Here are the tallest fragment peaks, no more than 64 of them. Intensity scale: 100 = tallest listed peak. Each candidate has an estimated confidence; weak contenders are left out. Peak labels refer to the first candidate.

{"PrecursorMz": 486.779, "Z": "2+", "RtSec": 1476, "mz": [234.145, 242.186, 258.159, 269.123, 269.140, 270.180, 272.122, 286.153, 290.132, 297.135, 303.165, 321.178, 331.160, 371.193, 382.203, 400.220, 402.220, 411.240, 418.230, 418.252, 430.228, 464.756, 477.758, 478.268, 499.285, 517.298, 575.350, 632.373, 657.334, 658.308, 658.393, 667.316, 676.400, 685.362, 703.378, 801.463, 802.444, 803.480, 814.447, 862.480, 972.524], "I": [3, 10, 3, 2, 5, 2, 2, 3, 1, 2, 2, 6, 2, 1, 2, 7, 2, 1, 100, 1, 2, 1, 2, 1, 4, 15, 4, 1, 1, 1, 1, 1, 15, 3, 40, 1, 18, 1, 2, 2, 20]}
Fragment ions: 234.145 = y2 | 242.186 = a2 | 258.159 = int. VW-28 | 270.180 = b2 | 286.153 = int. VW | 303.165 = y3-18 | 321.178 = y3 | 371.193 = int. VPSS | 400.220 = y4-18 | 418.230 = y4 | 478.268 = parent-17(2+) | 499.285 = y5-18 | 517.298 = y5 | 685.362 = y6-18 | 703.378 = y6 | 802.444 = y7
Candidate sequences:
  (+57.02)-LVWVPSSK (high, 90%)
Elemental formula: C46H73N11O12 | Calculated monoisotopic mass: 971.5440 Da | Intensity explained: 74% | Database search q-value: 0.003 | Source protein: Myosin-9 (Myh9, Q8VDD5) | Residues: 31-38 | Residues whose order the peaks leave open: S7-K8

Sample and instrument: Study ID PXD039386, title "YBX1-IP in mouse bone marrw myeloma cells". Organism: Mus musculus. Conditions of this sample: material: bone marrow myeloma cells; treatment: immunoprecipitation with anti-YBX1 antibody; extract: YBX1 immunoprecipitate, in-gel trypsin digest. Proteins were proteolysed with trypsin. Acquisition: CID on Q Exactive HF.